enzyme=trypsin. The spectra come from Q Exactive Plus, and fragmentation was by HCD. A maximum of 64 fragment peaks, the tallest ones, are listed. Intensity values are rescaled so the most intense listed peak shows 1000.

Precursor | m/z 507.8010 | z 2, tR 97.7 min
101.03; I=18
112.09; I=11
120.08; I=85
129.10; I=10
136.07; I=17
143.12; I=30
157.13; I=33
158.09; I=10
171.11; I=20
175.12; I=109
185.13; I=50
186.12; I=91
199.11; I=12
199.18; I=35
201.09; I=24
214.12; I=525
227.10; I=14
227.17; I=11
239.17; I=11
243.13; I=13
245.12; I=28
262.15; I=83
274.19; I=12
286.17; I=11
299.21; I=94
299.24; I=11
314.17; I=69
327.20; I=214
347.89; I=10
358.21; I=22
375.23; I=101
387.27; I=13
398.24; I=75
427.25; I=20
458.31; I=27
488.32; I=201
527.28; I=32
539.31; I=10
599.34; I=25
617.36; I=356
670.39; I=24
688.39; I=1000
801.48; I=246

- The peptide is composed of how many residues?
  Peptide length = 10 residues.

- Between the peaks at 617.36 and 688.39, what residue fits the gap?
  Observed difference: 71.03. Matching residue: alanine (A). Residue mass: 71.04.

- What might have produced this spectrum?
  VAGVAEVTIR
Match probability: 98%

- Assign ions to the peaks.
  112.09  imm R-NH3
143.12  a2
158.09  y1-NH3
171.11  b2
175.12  y1
201.09  internal AE
299.21  a4
327.20  b4
398.24  b5
488.32  y4
527.28  b6
599.34  y5-H2O
617.36  y5
670.39  y6-H2O
688.39  y6

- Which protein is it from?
  TFIIB-type domain-containing protein (AXG93_2782s1150, A0A176WSE5), residues 272 to 281.

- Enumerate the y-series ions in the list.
  y1, y4, y5 and y6.

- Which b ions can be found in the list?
  b2, b4, b5 and b6.